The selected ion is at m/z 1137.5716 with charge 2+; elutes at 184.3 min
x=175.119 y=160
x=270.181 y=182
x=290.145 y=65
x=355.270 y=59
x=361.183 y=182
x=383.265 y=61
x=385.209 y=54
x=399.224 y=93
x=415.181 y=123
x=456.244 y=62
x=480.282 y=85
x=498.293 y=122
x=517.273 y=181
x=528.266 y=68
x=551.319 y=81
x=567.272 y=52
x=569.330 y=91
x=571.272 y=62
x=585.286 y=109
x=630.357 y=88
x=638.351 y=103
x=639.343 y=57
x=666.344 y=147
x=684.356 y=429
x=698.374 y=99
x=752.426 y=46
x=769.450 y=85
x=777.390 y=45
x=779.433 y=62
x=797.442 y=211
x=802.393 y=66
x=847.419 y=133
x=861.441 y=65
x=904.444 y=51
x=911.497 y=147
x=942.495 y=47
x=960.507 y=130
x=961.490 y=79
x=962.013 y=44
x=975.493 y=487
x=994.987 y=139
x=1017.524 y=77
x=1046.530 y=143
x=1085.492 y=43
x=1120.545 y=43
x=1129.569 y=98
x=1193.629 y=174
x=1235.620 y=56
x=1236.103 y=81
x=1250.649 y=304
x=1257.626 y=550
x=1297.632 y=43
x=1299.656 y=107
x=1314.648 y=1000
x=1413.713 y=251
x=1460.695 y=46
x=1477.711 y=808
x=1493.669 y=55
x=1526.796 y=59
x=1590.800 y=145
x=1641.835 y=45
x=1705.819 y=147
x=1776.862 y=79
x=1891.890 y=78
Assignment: VGLLDADIYGPNAPTM[+15.9949]LGVADR
Assignment confidence: almost certain
Elemental formula: C99H160N26O33S
Error: -3.3 ppm
Bond coverage: 16 of 21
Measured neutral mass: 2273.129 Da
Residues whose order the peaks leave open: V1-L3, P11-N12, P14-T15, G18-V19
Annotated peaks: y(1) at 175.119, b(3) at 270.181, y(2) at 290.145, a(4) at 355.270, y(3) at 361.183, b(4) at 383.265, internal-GLLD at 399.224, internal-LDAD at 415.181, b(5)-18 at 480.282, b(5) at 498.293, y(5) at 517.273, b(6)-18 at 551.319, b(6) at 569.330, y(6) at 630.357, b(7)-18 at 666.344, b(7) at 684.356, a(8) at 769.450, y(7) at 777.390, b(8)-18 at 779.433, b(8) at 797.442, y(9)-64 at 911.497, b(9)-18 at 942.495, b(9) at 960.507, y(9) at 975.493, b(10) at 1017.524, y(10) at 1046.530, y(12)-64 at 1193.629, y(13)-64 at 1250.649, y(12) at 1257.626, y(13)-17 at 1297.632, b(13) at 1299.656, y(13) at 1314.648, y(14)-64 at 1413.713, y(14)-17 at 1460.695, y(14) at 1477.711, y(15)-64 at 1526.796, y(15) at 1590.800, y(16)-64 at 1641.835, y(16) at 1705.819, y(17) at 1776.862, y(18) at 1891.890

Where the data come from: Protein cleavage by trypsin. Acquisition details: instrument Q Exactive, fragmentation HCD.